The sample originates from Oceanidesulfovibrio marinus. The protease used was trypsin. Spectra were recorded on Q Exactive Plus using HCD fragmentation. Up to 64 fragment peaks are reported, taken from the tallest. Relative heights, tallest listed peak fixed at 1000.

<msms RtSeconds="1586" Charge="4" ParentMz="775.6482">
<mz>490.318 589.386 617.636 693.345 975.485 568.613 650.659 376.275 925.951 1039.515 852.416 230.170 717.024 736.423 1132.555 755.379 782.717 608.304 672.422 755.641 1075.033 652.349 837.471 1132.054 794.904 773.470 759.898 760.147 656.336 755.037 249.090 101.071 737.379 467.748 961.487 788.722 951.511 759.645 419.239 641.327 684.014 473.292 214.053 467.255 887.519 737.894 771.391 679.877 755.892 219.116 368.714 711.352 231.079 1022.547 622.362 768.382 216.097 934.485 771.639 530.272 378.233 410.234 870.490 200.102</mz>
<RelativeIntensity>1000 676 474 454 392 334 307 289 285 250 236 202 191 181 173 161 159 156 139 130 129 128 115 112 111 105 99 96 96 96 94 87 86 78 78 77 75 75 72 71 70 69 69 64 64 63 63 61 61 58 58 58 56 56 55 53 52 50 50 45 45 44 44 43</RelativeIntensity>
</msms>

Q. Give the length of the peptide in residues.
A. Length: 21 residues.

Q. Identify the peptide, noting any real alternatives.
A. [TMT6plex]-SAYTPHK[TMT6plex]DDDDFVQANTM[Oxidation]VNK[TMT6plex]
Match confidence: high, 99%

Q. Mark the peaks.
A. 101.071 -> imm Q; 200.102 -> QA internal; 216.097 -> NT internal; 230.170 -> whole tag; 231.079 -> TM[Oxidation]-H2O internal; 249.090 -> TM[Oxidation] internal; 368.714 -> y4^2; 376.275 -> y1; 410.234 -> y5-H2O^2; 419.239 -> y5^2; 467.255 -> y6-H2O^2; 467.748 -> y6-NH3^2; 473.292 -> y2-NH3; 490.318 -> y2; 530.272 -> b10^3; 568.613 -> b11^3; 589.386 -> y3; 617.636 -> b12^3; 622.362 -> b7^2; 650.659 -> b13^3; 652.349 -> b4; 672.422 -> y4-CH4SO; 679.877 -> b8^2; 693.345 -> b14^3; 717.024 -> b15^3; 736.423 -> y4; 755.037 -> b16^3; 759.645 -> prec-CH4SO^4; 759.898 -> prec-CH4SO^4 13C; 760.147 -> prec-CH4SO^4 13C2; 771.391 -> prec-NH3^4; 771.639 -> prec-NH3^4 13C; 773.470 -> y5-CH4SO; 788.722 -> b17^3; 794.904 -> b10^2; 837.471 -> y5; 852.416 -> b11^2; 887.519 -> y6-CH4SO; 925.951 -> b12^2; 934.485 -> y6-NH3; 951.511 -> y6; 975.485 -> b13^2; 1022.547 -> y7; 1039.515 -> b14^2; 1075.033 -> b15^2; 1132.054 -> b16^2; 1132.555 -> b16^2 13C

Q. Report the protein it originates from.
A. Catalase (E8L03_01040, A0ABX6NAH3), residues 411 to 431 (not unique: other genes encoding it, 1).

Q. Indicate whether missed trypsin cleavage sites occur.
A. Uncut after K7; total 1.

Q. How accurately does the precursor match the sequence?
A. The calculated m/z equals 775.6470; accordingly, the error equals +1.6 ppm.